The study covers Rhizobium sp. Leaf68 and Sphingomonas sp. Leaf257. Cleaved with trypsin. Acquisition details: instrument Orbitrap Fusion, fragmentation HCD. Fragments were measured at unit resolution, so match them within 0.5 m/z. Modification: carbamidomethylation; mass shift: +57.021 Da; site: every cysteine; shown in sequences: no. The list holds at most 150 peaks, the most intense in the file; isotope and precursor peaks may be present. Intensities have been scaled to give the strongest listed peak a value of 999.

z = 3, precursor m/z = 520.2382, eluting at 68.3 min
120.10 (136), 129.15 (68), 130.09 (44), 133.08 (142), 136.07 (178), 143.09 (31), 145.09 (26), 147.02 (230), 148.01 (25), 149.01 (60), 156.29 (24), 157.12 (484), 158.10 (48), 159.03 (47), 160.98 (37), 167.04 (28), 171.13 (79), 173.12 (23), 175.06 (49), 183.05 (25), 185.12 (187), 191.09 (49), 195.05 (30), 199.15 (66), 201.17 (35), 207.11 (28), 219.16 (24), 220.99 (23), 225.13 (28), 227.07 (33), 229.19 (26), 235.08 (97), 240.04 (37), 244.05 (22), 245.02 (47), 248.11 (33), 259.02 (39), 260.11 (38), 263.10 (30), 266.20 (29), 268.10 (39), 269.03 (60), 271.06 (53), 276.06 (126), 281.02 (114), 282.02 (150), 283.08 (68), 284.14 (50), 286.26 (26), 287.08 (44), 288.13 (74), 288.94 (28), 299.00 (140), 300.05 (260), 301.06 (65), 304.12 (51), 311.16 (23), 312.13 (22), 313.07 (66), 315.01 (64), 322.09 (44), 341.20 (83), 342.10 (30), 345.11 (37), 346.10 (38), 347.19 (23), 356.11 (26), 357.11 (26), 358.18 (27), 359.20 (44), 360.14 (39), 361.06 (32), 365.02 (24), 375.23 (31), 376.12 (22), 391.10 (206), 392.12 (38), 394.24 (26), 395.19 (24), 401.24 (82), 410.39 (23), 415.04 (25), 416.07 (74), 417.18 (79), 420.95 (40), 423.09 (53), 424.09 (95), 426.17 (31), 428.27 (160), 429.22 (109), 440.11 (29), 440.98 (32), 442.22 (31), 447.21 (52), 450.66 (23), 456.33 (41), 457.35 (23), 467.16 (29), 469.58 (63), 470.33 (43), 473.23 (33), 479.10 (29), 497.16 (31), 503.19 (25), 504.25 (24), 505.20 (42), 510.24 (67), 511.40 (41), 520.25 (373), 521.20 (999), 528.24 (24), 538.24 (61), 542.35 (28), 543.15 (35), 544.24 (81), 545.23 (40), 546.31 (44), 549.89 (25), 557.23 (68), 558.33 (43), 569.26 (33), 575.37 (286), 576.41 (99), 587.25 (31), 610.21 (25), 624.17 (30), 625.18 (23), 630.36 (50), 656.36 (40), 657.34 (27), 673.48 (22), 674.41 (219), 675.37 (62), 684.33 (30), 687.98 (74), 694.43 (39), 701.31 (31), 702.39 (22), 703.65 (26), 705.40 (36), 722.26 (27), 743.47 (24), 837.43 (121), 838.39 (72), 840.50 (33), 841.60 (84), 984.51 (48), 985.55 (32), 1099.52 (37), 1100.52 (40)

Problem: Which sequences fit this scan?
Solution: ALDCDFYVFSGHK
Assignment confidence: confident, 99%
Other candidates: nothing close

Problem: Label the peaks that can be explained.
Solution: F immonium (120.10) | y1-H2O (129.15) | Y immonium (136.07) | y1 (147.02) | a2 (157.12) | y3++ (171.13) | b2 (185.12) | y2-H2O (266.20) | y2 (284.14) | b3 (300.05) | y3 (341.20) | y4 (428.27) | y5 (575.37) | y5 iso1 (576.41) | y10++ (630.36) | y6 (674.41) | y6 iso1 (675.37) | y11++ (687.98) | b6 (722.26) | y7 (837.43) | y7 iso1 (838.39) | y9 (1099.52)

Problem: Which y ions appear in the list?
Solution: y1, y2, y3, y4, y5, y6, y7, y9, y10 and y11.

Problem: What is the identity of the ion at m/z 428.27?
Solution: It is y4 at m/z 428.27: the last 4 residues (SGHK), charge 1+.

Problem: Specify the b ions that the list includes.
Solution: b2, b3 and b6.